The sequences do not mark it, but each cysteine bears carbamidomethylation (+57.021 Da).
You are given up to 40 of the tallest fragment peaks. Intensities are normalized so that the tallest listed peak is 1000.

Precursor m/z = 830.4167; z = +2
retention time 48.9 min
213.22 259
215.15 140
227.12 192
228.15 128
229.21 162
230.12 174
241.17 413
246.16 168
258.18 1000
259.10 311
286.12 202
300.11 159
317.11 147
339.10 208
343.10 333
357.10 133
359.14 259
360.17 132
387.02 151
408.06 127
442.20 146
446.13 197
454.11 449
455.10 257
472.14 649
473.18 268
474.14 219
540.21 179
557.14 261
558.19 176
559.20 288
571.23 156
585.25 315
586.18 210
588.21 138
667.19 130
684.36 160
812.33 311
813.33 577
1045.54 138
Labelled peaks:
317.11 y(3)
446.13 y(4)
559.20 y(5)
286.12 b(2)
300.11 y(3)-NH3
258.18 a(2)
588.21 a(6)
Proposed sequence: WVSGGEDAEAVLEGLK [90%]
Theoretical neutral mass: 1658.8152 Da | Precursor error: +2.2 ppm | Explained intensity: 21% | Bond coverage: 4 of 15 | Measured neutral mass: 1658.819 Da | Stretches of unproven order: W1-V2, S3-V11, G14-K16

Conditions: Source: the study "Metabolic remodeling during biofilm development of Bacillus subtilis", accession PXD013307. Sample source (organism): Bacillus subtilis subsp. subtilis NCIB 3610 = ATCC 6051 = DSM 10. Experimental condition: strain: NCIB 3610; material: pellicle biofilm cells; time: 28 h. Protease used: trypsin. The fragments were produced by HCD. Fragment tolerance: 0.5 m/z.